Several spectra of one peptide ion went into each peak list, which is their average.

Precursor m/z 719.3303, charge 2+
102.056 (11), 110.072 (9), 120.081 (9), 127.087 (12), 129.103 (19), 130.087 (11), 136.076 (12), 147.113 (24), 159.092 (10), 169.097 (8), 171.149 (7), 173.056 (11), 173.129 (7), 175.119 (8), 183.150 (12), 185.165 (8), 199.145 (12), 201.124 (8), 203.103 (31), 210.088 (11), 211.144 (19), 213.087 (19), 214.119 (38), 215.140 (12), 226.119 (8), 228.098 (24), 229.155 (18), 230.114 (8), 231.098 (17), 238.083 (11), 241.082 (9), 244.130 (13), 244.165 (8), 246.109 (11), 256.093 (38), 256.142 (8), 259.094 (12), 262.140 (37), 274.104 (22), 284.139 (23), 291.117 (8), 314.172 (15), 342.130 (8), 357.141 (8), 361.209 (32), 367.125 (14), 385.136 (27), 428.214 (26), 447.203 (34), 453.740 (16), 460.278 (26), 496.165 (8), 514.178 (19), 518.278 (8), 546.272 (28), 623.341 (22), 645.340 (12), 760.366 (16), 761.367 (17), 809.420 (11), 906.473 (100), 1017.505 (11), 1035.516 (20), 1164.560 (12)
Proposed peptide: DGTEEPWYVVDK
Match probability: 0.99
Close rivals: none found
Formula: C65H92N14O23
Calculated mass: 1436.6460 Da
Intensity explained: 69%
Backbone bonds with an ion: 10 of 11
Order taken from the database: D1-G2
Peak assignments:
y1 +K	147.113
y2 +D	262.140
y3 +V	361.209
y4 +V	460.278
y5 +Y	623.341
y6 +W	809.420
y7 +P	906.473
y7²⁺	453.740
y8 +E	1035.516
y9 +E	1164.560
b2 +DG	173.056
b3 +T	274.104
y1-H2O	129.103
y1-NH3	130.087
y2-H2O	244.130
y8-H2O	1017.505
b3-H2O	256.093
b4-H2O	385.136
b5-H2O	514.178
a3	246.109
int VV-CO	171.149
int VV	199.145
int TE-CO	203.103
int TE-H2O	213.087
int TE	231.098
int EE-H2O	241.082
int PW-CO	256.142
int EE	259.094
int PW	284.139
int VVD	314.172
int PWY	447.203
int PWYV	546.272
int PWYVV	645.340
int PWYVVD	760.366
Imm-E	102.056
Imm-Y	136.076
Imm-W	159.092

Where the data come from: Organism: Escherichia coli. For these spectra the fragmentation method was HCD.